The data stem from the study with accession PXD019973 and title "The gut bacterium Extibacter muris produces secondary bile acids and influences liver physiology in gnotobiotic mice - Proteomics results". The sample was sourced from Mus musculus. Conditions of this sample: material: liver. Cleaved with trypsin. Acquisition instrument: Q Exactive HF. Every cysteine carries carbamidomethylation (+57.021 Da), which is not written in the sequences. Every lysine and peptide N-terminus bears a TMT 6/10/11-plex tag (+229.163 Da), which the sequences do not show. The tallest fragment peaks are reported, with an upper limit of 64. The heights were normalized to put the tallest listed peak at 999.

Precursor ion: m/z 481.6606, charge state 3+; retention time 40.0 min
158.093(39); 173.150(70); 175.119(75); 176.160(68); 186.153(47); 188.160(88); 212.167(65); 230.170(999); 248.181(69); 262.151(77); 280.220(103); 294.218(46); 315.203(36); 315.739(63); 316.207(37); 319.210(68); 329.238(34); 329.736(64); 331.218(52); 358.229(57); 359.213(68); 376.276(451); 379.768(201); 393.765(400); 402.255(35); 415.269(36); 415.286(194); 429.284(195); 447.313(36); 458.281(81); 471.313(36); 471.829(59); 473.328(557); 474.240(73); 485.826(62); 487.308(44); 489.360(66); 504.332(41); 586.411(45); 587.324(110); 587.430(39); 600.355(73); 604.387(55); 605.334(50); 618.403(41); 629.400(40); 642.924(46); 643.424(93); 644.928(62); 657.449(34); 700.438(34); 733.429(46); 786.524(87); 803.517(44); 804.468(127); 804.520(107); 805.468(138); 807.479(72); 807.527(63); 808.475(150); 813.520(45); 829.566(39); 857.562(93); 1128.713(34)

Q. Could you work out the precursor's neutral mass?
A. M = (m/z − 1.00728) × 3 = 1441.960 Da.

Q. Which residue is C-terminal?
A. K (lysine).

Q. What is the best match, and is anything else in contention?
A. KAQALPK
Confidence: 0.99

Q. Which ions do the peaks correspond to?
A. 376.276 y1 +K, 473.328 y2 +P, 586.411 y3 +L, 657.449 y4 +A, 587.430 b1 +K, 294.218 b1++, 329.736 b2++ +A, 786.524 b3 +Q, 393.765 b3++, 857.562 b4 +A, 429.284 b4++, 485.826 b5++ +L, 829.566 a4, 230.170 tag ion

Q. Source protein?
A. Adenosine kinase (Adk, P55264), residues 263 to 269.